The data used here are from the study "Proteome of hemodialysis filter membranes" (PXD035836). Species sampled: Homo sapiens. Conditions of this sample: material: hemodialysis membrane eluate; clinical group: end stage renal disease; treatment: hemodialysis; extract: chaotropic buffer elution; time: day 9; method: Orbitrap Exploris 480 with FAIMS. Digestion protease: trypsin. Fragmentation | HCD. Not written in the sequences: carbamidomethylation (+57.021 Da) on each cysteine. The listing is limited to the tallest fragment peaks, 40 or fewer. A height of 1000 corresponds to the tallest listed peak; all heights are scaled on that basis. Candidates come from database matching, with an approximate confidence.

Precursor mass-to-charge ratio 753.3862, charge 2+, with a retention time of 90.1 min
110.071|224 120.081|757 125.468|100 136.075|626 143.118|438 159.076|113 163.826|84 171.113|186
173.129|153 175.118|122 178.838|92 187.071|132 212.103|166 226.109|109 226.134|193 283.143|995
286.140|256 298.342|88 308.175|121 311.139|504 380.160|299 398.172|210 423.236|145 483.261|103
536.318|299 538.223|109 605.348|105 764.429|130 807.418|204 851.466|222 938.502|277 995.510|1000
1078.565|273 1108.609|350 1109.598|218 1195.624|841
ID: FYSLGSSLDITFR, confident, 99%
Modifications: none; Intensity explained: 72%; Bonds covered: 9 of 12; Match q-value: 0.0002; Species: Homo sapiens; Peptide ends: one end was not made by the enzyme; Residues whose order the peaks leave open: F1-Y2, L8-D9, T11-F12
What each peak is: 120.08 imm(F), 136.08 imm(Y), 143.12 internal-LG-CO, 171.11 internal-LG, 175.12 y1, 283.14 a2, 311.14 b2, 380.16 b3-H2O, 398.17 b3, 423.24 y3, 536.32 y4, 764.43 y6, 851.47 y7, 938.50 y8, 995.51 y9, 1108.61 y10, 1195.62 y11